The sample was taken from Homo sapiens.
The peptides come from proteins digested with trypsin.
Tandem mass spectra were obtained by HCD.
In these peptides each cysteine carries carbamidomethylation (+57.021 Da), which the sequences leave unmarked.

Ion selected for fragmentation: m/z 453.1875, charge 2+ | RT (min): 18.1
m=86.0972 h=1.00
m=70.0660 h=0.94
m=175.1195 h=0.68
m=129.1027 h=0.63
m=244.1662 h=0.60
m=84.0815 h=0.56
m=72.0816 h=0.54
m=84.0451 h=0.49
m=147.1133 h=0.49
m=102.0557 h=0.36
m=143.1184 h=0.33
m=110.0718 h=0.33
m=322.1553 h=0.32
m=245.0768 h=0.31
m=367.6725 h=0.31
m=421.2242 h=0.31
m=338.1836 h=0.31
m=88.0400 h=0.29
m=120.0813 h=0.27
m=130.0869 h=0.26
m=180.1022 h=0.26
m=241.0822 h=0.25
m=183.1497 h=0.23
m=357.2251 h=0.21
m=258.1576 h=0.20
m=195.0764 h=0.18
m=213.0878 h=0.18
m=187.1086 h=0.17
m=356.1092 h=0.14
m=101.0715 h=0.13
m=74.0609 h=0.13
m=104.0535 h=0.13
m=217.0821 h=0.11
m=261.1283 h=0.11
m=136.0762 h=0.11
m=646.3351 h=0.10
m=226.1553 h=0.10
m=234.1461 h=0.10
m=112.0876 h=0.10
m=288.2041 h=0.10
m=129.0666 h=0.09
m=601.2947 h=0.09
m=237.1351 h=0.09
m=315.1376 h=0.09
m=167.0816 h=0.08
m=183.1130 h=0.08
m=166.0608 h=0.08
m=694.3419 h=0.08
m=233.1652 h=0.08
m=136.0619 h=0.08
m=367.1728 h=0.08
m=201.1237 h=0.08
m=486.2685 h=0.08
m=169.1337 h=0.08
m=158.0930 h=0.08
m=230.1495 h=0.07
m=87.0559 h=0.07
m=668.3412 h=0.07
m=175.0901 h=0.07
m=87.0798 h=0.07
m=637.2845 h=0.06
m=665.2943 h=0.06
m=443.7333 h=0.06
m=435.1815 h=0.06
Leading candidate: [-17.0265]-QEDEVM[+15.9949]R (very strong, 99%)
Modified residues: cyclisation to pyroglutamate on the N-terminus and oxidation on M6 | Formula: C35H56N10O16S | Calculated mass: 904.3596 Da | Bonds covered: 5 of 6 | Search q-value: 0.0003 | Protein: Actin-related protein 2/3 complex subunit 3 (ARPC3, O15145) | Taxon: Homo sapiens
Annotation: 72.0816 -> immonium V, 84.0451 -> a1, 88.0400 -> immonium D, 101.0715 -> immonium Q, 102.0557 -> immonium E, 104.0535 -> immonium M, 112.0876 -> immonium R-17, 158.0930 -> y1-17, 175.1195 -> y1, 213.0878 -> a2, 241.0822 -> b2, 258.1576 -> y2-64, 322.1553 -> y2, 356.1092 -> b3, 357.2251 -> y3-64, 421.2242 -> y3, 486.2685 -> y4-64, 601.2947 -> y5-64, 665.2943 -> y5